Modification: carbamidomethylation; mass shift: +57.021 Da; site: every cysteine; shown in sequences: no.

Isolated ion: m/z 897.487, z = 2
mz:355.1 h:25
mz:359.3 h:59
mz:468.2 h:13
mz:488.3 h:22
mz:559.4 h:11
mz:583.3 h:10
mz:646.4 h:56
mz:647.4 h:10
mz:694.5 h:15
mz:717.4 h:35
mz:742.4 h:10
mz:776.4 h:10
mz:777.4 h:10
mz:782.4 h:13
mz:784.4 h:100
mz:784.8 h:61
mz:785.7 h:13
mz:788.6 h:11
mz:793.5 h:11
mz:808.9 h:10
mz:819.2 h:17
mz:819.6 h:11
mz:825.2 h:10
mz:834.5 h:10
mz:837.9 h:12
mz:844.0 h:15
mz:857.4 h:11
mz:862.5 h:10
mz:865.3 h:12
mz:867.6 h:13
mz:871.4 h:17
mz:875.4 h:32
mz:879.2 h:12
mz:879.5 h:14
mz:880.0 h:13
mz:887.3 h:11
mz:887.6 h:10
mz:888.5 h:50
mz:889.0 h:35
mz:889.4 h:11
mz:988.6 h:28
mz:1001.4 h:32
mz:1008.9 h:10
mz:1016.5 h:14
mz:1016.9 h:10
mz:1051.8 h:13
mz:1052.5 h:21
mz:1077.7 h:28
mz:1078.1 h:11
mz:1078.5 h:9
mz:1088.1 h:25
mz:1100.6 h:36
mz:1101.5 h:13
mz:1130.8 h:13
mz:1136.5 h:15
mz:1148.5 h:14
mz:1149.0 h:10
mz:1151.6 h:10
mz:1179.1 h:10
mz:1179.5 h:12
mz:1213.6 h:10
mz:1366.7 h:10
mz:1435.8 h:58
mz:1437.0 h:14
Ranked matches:
1. LLPEQIVNGLASAEPSR	99%
Formula: C78H132N22O26 | Monoisotopic mass: 1792.9683 Da | Explained intensity: 47% | Protein match: LAA1-like C-terminal TPR repeats domain-containing protein (AB1Y20_022238, A0AB34JHT4) | Position in protein: 1078-1094 | Taxon: Prymnesium parvum
Interpreted peaks: y3 (359.3) | y4 (488.3) | y5 (559.4) | y6 (646.4) | y6+i (647.4) | b6 (694.5) | y7 (717.4) | b7-17 (776.4) | y15^2 (784.4) | b7 (793.5) | a8 (879.5) | y9 (887.6) | prec-18^2 (888.5) | y10 (1001.4) | b10 (1077.7) | y11 (1100.6) | y11+i (1101.5) | b11-18 (1130.8) | y12 (1213.6) | b14 (1435.8)

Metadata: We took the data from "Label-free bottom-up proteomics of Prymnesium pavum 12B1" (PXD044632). The specimen is from Prymnesium parvum. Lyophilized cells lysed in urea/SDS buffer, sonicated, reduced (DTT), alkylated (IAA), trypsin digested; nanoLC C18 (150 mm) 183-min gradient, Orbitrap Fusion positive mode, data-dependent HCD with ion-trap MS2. Sample details: strain: 12B1; material: lyophilized cell pellet; extract: tryptic peptides (urea/SDS lysate). Digest: trypsin. MS2 spectra: CID, acquired on Orbitrap Fusion. The fragment scans are low resolution (about ±0.5 m/z).